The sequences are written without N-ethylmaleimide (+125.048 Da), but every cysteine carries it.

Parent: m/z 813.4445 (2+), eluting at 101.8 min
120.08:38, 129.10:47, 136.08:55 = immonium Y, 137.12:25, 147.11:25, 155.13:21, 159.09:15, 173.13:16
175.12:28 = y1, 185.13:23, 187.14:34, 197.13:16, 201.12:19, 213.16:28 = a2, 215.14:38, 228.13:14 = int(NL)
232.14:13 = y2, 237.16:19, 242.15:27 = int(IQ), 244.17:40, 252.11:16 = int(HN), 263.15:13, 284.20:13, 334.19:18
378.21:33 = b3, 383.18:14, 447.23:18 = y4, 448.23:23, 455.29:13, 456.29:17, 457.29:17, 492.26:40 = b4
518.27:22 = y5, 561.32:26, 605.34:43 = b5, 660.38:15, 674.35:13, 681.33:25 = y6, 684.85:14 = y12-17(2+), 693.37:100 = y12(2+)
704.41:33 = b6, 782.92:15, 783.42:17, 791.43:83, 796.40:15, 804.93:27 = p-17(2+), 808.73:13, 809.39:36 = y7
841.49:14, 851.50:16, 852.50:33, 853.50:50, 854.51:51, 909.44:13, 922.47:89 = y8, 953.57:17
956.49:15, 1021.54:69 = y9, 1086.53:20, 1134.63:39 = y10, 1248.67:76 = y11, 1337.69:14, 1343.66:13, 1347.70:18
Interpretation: (+26)-TLHNLVIQYASQGR (prob. 0.85) / something unlisted (prob. 0.15)
Error: +3.6 ppm; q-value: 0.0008; Protein match: Kinesin light chain (Klc, P46824); Protein's organism: Drosophila melanogaster; Neutral mass: 1624.874 Da; Residues the ladder does not order: T1-L2, S11-Q12

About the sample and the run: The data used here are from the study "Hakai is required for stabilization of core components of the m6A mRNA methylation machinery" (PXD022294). The sample originates from Drosophila melanogaster. Sample details: strain: S2R+; material: cells; silac mix: Hakai knockdown (heavy) vs lacZ control knockdown (light), forward. The peptides result from digestion with trypsin. Run on Q Exactive Plus, fragmented with HCD.